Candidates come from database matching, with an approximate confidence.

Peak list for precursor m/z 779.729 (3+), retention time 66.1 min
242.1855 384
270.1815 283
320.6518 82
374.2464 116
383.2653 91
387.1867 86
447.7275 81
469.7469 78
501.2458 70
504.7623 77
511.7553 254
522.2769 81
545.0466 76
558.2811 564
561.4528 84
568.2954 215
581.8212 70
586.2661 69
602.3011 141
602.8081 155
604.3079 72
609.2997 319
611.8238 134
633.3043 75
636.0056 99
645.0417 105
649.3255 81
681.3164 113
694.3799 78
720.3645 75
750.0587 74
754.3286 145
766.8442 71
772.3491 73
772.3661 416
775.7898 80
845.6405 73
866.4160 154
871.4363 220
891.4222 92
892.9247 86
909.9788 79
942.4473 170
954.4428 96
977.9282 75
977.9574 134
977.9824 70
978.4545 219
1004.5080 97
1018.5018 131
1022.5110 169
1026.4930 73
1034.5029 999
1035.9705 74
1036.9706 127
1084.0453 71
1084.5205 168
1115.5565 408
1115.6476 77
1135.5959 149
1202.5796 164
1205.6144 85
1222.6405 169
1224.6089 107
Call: [Carbamidomethyl]-IVLAGDHMQLSPFVYSEFAR (0.70)
Measured neutral mass: 2336.165 Da
Identified fragments:
242.1855 384 a2
270.1815 283 b2
320.6518 82 n/a
374.2464 116 n/a
383.2653 91 b3
387.1867 86 n/a
447.7275 81 b8^2
469.7469 78 n/a
501.2458 70 y8-17^2
504.7623 77 n/a
511.7553 254 b9^2
522.2769 81 y4
545.0466 76 n/a
558.2811 564 y9^2
561.4528 84 n/a
568.2954 215 b10^2
581.8212 70 n/a
586.2661 69 n/a
602.3011 141 n/a
602.8081 155 b11-18^2
604.3079 72 n/a
609.2997 319 y5
611.8238 134 b11^2
633.3043 75 n/a
636.0056 99 n/a
645.0417 105 n/a
649.3255 81 y11-18^2
681.3164 113 n/a
694.3799 78 n/a
720.3645 75 n/a
750.0587 74 n/a
754.3286 145 n/a
766.8442 71 n/a
772.3491 73 n/a
772.3661 416 y6
775.7898 80 n/a
845.6405 73 n/a
866.4160 154 n/a
871.4363 220 y7
891.4222 92 n/a
892.9247 86 n/a
909.9788 79 n/a
942.4473 170 y16^2
954.4428 96 n/a
977.9282 75 n/a
977.9574 134 y17^2
977.9824 70 n/a
978.4545 219 y17^2+i
1004.5080 97 b9-18
1018.5018 131 y8
1022.5110 169 b9
1026.4930 73 n/a
1034.5029 999 y18^2
1035.9705 74 n/a
1036.9706 127 n/a
1084.0453 71 y19^2
1084.5205 168 n/a
1115.5565 408 y9
1115.6476 77 n/a
1135.5959 149 b10
1202.5796 164 y10
1205.6144 85 b11-17
1222.6405 169 b11
1224.6089 107 n/a

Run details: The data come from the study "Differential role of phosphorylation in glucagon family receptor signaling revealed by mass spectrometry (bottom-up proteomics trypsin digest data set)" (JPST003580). The sample under study is from Homo sapiens. Recorded for this sample: strain: FreeStyle 293-F; material: cells; treatment: biotinylated GCGR agonist; dose: 1 µM; time: 10 min. Digestion of the proteins employed trypsin.